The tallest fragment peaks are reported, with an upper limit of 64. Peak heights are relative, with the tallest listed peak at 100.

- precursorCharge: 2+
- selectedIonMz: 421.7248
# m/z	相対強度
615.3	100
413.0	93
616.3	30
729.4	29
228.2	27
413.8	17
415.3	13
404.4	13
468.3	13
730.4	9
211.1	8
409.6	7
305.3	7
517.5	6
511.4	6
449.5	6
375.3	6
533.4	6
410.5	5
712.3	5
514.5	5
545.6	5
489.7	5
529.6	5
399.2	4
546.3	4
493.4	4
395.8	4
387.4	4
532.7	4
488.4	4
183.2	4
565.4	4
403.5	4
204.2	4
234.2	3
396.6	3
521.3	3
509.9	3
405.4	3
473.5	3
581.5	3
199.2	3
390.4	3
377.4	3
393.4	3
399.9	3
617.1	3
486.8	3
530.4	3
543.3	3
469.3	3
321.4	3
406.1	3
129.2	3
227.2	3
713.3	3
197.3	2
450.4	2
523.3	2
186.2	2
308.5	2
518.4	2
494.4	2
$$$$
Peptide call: INFYASK (prob. 0.99)
Molecular formula: C40H59N9O11
Theoretical neutral mass: 841.4334 Da
Precursor mass error: +1.9 ppm
Matched intensity: 60%
Backbone bonds with an ion: 5 of 6
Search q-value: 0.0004
Residues whose order the peaks leave open: S6-K7
Peak labels: 615.3 -> y5 | 413.0 -> prec-H2O++ | 616.3 -> y5 isotope | 729.4 -> y6 | 228.2 -> b2 | 468.3 -> y4 | 730.4 -> y6 isotope | 211.1 -> b2-NH3 | 305.3 -> y3 | 375.3 -> b3 | 234.2 -> y2 | 521.3 -> b4-NH3 | 469.3 -> y4 isotope

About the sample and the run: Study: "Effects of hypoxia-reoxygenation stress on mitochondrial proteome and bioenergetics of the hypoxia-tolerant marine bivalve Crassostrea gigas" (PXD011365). organism=Magallana gigas. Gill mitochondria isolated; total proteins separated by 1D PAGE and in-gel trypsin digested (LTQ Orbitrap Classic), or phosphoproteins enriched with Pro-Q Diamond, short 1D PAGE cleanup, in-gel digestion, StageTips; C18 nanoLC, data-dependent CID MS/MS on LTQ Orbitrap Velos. Experimental condition: material: gill mitochondria; extract: phosphoprotein-enriched mitochondrial proteins. Proteolytic enzyme: trypsin. Expect fragment mass errors of up to 0.5 m/z.